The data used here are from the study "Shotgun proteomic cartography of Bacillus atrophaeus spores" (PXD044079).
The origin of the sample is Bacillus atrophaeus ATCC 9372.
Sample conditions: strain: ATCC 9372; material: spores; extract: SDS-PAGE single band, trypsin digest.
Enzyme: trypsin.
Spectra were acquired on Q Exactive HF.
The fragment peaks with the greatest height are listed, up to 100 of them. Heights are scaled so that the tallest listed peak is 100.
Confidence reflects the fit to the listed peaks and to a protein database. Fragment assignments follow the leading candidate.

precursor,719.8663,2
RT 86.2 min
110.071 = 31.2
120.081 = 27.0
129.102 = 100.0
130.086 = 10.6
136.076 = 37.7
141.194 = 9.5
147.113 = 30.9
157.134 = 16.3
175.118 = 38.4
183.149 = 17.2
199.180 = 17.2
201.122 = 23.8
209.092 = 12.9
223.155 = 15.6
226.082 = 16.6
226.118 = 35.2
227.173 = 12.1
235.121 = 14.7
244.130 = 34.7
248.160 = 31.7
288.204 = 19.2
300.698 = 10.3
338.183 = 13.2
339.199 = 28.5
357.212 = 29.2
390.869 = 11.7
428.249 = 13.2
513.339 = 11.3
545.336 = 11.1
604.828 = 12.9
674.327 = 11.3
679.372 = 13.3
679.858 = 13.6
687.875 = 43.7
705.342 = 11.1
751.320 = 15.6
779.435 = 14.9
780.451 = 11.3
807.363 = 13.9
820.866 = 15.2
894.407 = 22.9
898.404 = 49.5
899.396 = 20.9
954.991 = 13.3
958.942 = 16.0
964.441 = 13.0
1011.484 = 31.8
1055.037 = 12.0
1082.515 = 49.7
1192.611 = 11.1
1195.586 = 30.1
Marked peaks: imm(F) = 120.081, y(1)-H2O = 129.102, y(1)-NH3 = 130.086, y(1) = 147.113, b(2)-H2O = 226.118, b(2) = 244.130, y(2) = 248.160, b(3)-H2O = 339.199, b(3) = 357.212, b(4) = 428.249, y(6) = 751.320, y(7) = 898.404, y(8) = 1011.484, y(9) = 1082.515, y(10) = 1195.586
Matches: {"DKIALFC(+57.02)DIDTK": "confident"}
Calculated monoisotopic mass: 1437.7174 Da
Bonds covered: 7 of 11
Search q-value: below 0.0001
Order taken from the database: D1-K2, C7-D10